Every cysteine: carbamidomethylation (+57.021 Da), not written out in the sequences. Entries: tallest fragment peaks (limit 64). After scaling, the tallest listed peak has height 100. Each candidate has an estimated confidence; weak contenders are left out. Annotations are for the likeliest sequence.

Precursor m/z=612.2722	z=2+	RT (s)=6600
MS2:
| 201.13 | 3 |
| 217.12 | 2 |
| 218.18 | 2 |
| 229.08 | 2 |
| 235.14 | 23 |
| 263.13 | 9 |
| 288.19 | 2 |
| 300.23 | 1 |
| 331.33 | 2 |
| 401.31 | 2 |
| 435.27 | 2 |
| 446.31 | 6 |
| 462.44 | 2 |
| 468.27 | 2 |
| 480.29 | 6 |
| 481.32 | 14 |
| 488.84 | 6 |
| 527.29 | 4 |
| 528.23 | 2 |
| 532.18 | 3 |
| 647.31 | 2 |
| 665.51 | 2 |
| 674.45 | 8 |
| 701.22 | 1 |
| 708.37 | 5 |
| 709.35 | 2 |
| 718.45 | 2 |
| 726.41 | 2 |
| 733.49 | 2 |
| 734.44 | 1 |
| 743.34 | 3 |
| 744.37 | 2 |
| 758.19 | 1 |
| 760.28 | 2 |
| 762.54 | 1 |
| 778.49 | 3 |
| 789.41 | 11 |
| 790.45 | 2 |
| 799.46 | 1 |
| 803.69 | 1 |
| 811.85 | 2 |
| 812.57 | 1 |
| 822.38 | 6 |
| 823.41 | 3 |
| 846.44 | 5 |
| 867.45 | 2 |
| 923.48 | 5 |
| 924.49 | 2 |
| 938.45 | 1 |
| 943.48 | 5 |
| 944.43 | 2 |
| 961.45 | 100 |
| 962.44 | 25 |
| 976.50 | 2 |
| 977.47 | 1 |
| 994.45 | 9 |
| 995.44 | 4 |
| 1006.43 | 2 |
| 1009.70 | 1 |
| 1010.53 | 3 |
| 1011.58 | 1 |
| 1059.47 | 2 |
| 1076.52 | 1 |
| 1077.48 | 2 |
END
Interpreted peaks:
218.18	y(2)+
331.33	y(3)+
446.31	y(4)+
674.45	y(6)+
789.41	y(7)+
846.44	y(8)+
961.45	y(9)+
481.32	y(9)++
263.13	b(2)+
1077.48	b(10)+
201.13	y(2)-NH3+
943.48	y(9)-H2O+
532.18	b(5)-H2O+
235.14	a(2)+
790.45	y(7)+ isotope
962.44	y(9)+ isotope
Possible identities:
1. DFN[Deamidated]GDDLDLAK | near certain, 99%
Mods: deamidation on N3
Elemental formula: C52H78N12O22
Calculated monoisotopic mass: 1222.5354 Da
Precursor mass error: -4.5 ppm
Share of listed intensity explained: 66%
Backbone bonds with an ion: 8 of 10
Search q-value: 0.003
Taxon: Bdellovibrio bacteriovorus
Residues the ladder does not order: D1-F2, D6-L7

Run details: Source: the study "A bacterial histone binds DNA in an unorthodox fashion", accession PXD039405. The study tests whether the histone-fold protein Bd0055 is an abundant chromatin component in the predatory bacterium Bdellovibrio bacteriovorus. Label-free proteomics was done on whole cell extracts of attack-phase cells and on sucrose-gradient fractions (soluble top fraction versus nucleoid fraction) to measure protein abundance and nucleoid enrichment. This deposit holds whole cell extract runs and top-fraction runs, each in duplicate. Sample details: organism: Bdellovibrio bacteriovorus; material: cells; extract: sucrose gradient top fraction (soluble cytosolic proteins); method: LTQ Orbitrap Velos, CID, 120 min stepped gradient. Digestion: trypsin. How were the ions fragmented? By CID. Fragments were measured at unit resolution, so match them within 0.5 m/z.